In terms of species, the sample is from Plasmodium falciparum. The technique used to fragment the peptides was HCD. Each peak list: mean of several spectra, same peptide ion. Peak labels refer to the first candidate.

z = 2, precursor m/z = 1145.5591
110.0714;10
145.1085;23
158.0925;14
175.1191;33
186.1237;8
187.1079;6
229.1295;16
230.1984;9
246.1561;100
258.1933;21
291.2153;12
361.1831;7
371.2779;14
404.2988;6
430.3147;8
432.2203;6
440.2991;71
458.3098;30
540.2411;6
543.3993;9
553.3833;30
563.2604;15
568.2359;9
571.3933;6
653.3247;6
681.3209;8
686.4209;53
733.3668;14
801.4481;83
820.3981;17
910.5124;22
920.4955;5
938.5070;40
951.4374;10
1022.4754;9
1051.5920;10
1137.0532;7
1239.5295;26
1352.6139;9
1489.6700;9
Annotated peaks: y2 at 246.1561 | b6 at 801.4481 | b3-H2O at 440.2991 | b5 at 686.4209 | b7 at 938.5070 | y1 at 175.1191 | b4-H2O at 553.3833 | b3 at 458.3098 | y12 at 1239.5295 | tag ion at 145.1085 | a7 at 910.5124 | b1 at 258.1933 | y8 at 820.3981 | y2-NH3 at 229.1295 | y5 at 563.2604 | b2 at 371.2779 | y1-NH3 at 158.0925 | y7 at 733.3668 | b8 at 1051.5920 | y9 at 951.4374 | immonium H at 110.0714 | a4 at 543.3993 | a1 at 230.1984 | y13 at 1352.6139 | y10 at 1022.4754 | y14 at 1489.6700 | a3 at 430.3147 | y3 at 361.1831 | prec-NH3 2+ at 1137.0532 | b4 at 571.3933 | y4 at 432.2203 | b7-H2O at 920.4955
Likeliest peptide: [iTRAQ4plex]-LLSIDDHIGC[Carbamidomethyl]AMSGLMADAR
Posterior probability: 99%
Competing matches: none
Share of listed intensity explained: 92%
Residues the ladder does not order: G9-C10, G14-L15